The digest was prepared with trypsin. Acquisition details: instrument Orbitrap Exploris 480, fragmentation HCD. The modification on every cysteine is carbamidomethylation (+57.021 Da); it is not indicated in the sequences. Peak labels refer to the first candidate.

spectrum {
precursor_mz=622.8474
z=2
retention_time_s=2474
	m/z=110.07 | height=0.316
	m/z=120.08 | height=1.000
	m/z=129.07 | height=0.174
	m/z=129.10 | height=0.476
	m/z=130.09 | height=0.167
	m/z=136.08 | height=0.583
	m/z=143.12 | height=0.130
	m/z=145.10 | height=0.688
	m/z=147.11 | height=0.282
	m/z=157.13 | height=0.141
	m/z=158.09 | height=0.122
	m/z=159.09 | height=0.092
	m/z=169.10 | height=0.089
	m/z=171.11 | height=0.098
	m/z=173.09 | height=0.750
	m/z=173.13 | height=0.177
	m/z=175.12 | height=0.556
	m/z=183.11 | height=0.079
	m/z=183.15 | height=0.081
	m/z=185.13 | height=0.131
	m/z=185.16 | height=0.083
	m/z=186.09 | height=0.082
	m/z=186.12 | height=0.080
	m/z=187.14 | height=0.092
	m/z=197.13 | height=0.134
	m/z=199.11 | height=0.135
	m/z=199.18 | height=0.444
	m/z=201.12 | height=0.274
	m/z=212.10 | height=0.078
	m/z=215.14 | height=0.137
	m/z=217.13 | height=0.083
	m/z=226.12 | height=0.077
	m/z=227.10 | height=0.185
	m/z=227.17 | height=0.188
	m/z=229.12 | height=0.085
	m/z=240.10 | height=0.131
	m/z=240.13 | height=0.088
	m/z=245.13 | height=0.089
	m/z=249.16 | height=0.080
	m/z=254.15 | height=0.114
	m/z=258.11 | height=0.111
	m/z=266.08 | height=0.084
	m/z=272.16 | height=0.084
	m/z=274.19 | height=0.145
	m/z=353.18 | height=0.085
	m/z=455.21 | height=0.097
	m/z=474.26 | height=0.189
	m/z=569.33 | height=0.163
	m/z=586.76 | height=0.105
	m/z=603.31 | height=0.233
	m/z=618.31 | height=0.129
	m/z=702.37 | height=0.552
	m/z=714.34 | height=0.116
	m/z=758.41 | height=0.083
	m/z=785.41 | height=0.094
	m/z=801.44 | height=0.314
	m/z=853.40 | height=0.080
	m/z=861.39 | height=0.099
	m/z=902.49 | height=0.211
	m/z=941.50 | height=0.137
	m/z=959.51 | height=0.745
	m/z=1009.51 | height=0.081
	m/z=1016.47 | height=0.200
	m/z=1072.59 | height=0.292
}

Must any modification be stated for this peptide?
No, none to report.

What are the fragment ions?
| m/z | ion |
|---|---|
| 175.12 | y1 |
| 474.26 | y4 |
| 603.31 | y5 |
| 702.37 | y6 |
| 801.44 | y7 |
| 902.49 | y8 |
| 959.51 | y9 |
| 1072.59 | y10 |
| 173.09 | b2 |
| 158.09 | y1-NH3 |
| 941.50 | y9-H2O |
| 145.10 | a2 |

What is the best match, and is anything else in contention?
* TALGTVVEAIDR: near certain